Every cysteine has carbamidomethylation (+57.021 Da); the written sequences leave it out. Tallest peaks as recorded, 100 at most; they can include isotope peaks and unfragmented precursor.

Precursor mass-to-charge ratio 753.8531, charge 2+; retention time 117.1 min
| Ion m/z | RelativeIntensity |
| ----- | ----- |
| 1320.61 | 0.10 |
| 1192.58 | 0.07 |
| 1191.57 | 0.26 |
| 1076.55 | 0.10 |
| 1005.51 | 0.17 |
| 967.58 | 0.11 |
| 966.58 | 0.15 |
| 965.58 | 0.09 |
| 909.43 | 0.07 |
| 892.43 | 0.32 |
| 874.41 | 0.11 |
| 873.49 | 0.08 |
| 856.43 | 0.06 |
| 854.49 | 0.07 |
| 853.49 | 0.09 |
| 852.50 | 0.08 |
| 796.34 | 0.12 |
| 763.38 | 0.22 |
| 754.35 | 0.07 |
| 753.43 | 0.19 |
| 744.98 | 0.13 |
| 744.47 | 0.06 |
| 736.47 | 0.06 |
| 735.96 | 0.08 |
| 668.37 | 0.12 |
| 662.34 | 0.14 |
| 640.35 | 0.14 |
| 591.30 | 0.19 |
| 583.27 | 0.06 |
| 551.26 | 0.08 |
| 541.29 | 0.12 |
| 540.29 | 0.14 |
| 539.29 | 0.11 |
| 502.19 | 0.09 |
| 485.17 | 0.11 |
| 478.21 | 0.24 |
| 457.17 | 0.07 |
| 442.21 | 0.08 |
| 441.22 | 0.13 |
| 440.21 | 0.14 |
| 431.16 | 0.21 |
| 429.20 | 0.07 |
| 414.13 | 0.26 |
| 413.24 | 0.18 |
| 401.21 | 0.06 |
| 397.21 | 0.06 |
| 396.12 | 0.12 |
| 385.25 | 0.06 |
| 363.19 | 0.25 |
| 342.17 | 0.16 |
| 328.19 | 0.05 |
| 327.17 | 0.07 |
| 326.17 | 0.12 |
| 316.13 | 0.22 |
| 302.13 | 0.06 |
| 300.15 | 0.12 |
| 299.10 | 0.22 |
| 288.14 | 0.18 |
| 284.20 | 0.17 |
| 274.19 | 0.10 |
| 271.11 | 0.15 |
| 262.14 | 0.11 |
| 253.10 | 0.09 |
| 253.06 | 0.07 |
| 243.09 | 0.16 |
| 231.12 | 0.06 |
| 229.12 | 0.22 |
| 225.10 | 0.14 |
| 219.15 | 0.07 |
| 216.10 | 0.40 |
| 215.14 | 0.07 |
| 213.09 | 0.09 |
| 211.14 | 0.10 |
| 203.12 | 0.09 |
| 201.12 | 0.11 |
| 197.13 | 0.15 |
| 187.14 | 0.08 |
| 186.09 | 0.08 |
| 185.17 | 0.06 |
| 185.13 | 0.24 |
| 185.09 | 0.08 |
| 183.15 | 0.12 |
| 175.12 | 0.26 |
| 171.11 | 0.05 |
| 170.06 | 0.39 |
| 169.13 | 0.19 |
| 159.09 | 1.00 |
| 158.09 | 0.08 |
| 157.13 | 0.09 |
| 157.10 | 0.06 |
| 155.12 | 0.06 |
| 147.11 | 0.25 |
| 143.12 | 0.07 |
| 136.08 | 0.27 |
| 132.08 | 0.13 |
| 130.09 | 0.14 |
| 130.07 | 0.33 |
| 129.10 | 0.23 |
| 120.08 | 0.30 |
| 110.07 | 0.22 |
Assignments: 147.11 (y1), 262.14 (y2), 363.19 (y3), 478.21 (y4), 591.30 (y5), 662.34 (y6), 763.38 (y7), 892.43 (y8), 1005.51 (y9), 1076.55 (y10), 1191.57 (y11), 1320.61 (y12), 316.13 (b2), 431.16 (b3), 502.19 (b4), 129.10 (y1-18), 130.09 (y1-17), 874.41 (y8-18), 288.14 (a2), 300.15 (DAI internal), 302.13 (ETA internal), 401.21 (TALD internal), 429.20 (EDAI internal), 159.09 (immonium W), 1192.58 (y11 M+1)
Assignment: WEDAIETALDTDK 99%
Modified residues: none; Formula: C65H99N15O26; Theoretical neutral mass: 1505.6886 Da; Share of listed intensity explained: 34%; Cleavages seen: 12 of 12; Source protein: Thioredoxin domain-containing protein (txdc-12.1, Q9NA78); Residues: 42-54; Order not shown by the fragments: none

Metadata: Species listed for the study: Caenorhabditis elegans and Homo sapiens. Peptides were generated by digestion with trypsin. Instrument: Q Exactive HF; fragmentation: HCD.